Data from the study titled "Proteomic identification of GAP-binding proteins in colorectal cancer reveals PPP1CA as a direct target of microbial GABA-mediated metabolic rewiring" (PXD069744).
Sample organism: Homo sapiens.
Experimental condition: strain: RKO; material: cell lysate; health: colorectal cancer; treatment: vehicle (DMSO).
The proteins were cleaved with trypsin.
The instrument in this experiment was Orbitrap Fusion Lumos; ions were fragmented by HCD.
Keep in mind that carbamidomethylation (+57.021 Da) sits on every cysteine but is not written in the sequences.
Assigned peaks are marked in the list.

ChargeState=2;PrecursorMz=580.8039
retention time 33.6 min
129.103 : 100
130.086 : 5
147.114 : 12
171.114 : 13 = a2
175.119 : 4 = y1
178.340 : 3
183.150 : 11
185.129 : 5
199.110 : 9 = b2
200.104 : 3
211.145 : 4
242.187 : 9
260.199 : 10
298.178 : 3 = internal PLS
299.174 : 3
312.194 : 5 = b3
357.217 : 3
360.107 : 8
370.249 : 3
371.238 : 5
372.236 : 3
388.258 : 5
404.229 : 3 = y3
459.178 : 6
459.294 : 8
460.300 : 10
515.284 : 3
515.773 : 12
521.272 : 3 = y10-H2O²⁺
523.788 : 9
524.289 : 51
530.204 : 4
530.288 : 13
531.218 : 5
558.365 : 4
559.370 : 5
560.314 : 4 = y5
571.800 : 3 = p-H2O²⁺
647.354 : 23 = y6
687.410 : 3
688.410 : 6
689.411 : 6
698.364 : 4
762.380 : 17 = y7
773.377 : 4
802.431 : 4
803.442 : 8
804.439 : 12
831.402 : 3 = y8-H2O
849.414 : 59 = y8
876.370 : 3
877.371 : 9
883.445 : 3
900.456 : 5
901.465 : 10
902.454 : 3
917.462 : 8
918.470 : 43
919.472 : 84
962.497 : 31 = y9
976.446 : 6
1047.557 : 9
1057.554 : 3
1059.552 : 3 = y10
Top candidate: TPLSDSGVTQR
Conf.: 0.99
Could also be: none
PTMs: none; Monoisotopic mass: 1159.5833 Da; Error: +8.5 ppm; Intensity explained: 25%; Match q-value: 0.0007; Order taken from the database: G7-V8, T9-Q10